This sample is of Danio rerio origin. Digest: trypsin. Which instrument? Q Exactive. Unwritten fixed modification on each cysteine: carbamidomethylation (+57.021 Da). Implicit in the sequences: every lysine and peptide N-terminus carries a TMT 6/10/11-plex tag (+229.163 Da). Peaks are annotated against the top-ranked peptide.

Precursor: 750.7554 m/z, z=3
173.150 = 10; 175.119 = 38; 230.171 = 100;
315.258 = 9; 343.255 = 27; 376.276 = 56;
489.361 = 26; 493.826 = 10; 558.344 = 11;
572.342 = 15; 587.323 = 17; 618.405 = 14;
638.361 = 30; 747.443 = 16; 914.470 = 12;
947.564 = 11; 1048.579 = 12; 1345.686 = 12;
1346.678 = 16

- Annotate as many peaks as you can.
  376.276: y1
489.361: y2
618.405: y3
747.443: y4
947.564: y6
343.255: b1
572.342: b6^2
1346.678: y9-H2O
315.258: a1
230.171: cleaved tag

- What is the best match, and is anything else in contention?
  LKEGQECTVEEIK 0.99

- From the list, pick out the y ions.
  y1, y2, y3, y4 and y6.

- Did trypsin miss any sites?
  Cleavage did not occur after K2; the total is 1.

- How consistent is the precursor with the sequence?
  The mass error is -4.5 ppm, as the calculated m/z is 750.7588.

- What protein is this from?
  Medium-chain acyl-CoA ligase ACSF2, mitochondrial (acsf2, Q0P4F7), residues 549 to 561.